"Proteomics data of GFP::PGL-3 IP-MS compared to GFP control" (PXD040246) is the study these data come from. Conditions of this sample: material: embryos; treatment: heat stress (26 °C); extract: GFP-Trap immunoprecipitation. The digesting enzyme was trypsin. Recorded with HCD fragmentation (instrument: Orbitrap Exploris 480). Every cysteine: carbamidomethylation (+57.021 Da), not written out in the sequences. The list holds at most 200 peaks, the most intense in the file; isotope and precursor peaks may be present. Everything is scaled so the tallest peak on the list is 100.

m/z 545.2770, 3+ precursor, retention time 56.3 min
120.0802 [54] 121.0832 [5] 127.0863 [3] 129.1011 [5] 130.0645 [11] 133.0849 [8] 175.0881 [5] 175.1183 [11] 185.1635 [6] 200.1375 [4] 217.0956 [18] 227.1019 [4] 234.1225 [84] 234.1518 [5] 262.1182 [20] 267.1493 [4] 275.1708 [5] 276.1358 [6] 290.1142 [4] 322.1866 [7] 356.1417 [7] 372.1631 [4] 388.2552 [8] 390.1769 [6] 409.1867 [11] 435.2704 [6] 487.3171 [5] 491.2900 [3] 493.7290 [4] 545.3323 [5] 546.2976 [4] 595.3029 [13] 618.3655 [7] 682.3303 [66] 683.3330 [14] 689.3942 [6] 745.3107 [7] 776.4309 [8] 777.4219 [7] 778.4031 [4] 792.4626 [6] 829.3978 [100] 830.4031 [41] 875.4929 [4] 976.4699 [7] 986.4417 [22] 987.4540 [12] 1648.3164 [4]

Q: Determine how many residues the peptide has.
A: Length: 14 residues.

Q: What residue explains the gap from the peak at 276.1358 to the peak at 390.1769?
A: The separation is 114.0411, consistent with asparagine (N) at residue mass 114.0429.

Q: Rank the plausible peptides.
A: QFNPEEISAMVLQK
Confidence in the match: probable, 90%
Other contenders: none

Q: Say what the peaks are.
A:
275.17 y2
388.26 y3
487.32 y4
618.37 y5
689.39 y6
776.43 y7
276.14 b2
390.18 b3
745.31 b6
129.10 y1-H2O
372.16 b3-H2O
290.11 int SAM
356.14 int PEE
120.08 imm. F
121.08 imm. F M+1